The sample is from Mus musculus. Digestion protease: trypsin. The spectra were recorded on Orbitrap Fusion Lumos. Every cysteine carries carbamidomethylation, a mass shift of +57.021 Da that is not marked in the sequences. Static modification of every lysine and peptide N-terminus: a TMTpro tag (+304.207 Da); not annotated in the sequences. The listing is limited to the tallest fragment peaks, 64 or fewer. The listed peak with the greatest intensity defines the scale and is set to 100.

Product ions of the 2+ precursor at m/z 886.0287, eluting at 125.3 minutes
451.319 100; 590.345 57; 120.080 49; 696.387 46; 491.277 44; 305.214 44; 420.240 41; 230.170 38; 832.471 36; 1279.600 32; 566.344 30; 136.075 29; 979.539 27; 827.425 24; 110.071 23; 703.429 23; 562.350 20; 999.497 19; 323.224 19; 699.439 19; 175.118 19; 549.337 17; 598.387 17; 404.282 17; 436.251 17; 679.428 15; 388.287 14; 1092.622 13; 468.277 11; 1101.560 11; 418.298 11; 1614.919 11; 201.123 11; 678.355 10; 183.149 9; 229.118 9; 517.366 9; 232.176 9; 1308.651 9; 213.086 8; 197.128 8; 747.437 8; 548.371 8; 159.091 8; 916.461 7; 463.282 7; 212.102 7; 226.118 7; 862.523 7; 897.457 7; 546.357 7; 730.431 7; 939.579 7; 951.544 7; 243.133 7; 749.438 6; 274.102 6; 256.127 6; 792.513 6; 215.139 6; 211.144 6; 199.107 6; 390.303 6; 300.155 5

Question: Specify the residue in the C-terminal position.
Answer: That is lysine (K).

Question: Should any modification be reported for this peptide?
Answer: No, none to report.

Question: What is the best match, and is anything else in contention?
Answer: DAVIEFLLDK (0.99)

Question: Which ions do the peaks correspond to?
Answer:
imm. F	120.08
int(LD-CO)	201.12
int(IE-CO)	215.14
int(LD)	229.12
int(IE)	243.13
tag ion	305.21
b1	420.24
y1	451.32
a2	463.28
b2	491.28
a3	562.35
y2	566.34
b3	590.35
y3	679.43
b4	703.43
y4	792.51
b5	832.47
y5	939.58
a6	951.54
b6	979.54
b7	1092.62

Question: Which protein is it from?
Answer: Replication termination factor 2 (Rtf2, Q99K95), residues 60 to 69.

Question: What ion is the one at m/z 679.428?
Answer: m/z 679.428 is assigned as y3, that is, the last 3 residues (LDK), charge 1+.